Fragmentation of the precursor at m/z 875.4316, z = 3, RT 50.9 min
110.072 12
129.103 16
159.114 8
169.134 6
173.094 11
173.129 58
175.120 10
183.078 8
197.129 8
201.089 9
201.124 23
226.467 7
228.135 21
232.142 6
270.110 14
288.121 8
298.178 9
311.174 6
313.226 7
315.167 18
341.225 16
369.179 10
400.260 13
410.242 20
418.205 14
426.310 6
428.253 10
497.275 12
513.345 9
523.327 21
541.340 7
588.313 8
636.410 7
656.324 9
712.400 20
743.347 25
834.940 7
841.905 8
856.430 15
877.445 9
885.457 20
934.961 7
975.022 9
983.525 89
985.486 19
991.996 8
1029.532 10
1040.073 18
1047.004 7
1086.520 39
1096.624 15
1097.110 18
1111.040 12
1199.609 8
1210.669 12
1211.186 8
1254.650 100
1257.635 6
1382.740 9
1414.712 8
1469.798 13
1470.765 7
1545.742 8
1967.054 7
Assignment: EASVQQLVSHMNTITELSEQHSR - 99%
Modifications: none | Share of listed intensity explained: 27% | Neutral mass: 2623.273 Da | Residues whose order the peaks leave open: E1-A2, V4-L7, V8-S9, N12-T13, S18-S22
Ions assigned: 110.07 [Imm-H] | 173.09 [a2] | 175.12 [y1] | 183.08 [b2-H2O] | 201.09 [b2] | 270.11 [b3-H2O] | 288.12 [b3] | 315.17 [internal-SVQ] | 369.18 [b4-H2O] | 428.25 [internal-QLVS] | 743.35 [y6] | 841.91 [y14++] | 856.43 [y7] | 934.96 [y16++] | 985.49 [y8] | 1086.52 [y9] | 1111.04 [y19-NH3++] | 1199.61 [y10] | 1414.71 [y12] | 1545.74 [y13]

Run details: Digested with trypsin. Peptides were fragmented with HCD.